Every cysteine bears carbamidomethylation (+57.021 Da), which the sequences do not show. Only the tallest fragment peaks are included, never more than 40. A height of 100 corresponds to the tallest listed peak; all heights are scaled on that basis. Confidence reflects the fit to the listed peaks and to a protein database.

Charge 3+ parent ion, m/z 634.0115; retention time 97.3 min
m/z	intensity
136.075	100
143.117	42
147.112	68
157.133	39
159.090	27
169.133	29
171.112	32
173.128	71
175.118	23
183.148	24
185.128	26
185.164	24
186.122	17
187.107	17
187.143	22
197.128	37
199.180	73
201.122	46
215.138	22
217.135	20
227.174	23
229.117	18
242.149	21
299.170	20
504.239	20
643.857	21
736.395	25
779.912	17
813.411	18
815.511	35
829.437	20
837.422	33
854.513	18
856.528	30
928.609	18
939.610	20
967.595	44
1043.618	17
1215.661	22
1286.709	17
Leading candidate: LLDSGQAGDN(+0.98)IGALLRGTK
Probability: 0.95
Also possible: none
PTMs: deamidation on N10
Molecular formula: C80H138N24O29
Precursor mass error: +3.4 ppm
Intensity explained: 31%
Backbone bonds with an ion: 8 of 18
Order not shown by the fragments: G5-Q6, G8-D9, N10-I11, G12-T18
What each peak is:
ion	m/z
a(2)	199.180
y(1)	147.112
y(8)	815.511
y(17)(2+)	837.422
y(15)(2+)	736.395
b(2)	227.174
y(12)	1215.661
int(IGA)	242.149
y(13)(2+)	643.857
y(16)(2+)	779.912
y(13)	1286.709
y(10)	1043.618

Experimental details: Cleavage enzyme: trypsin. For these measurements the instrument was Q Exactive Plus and fragmentation was done by HCD.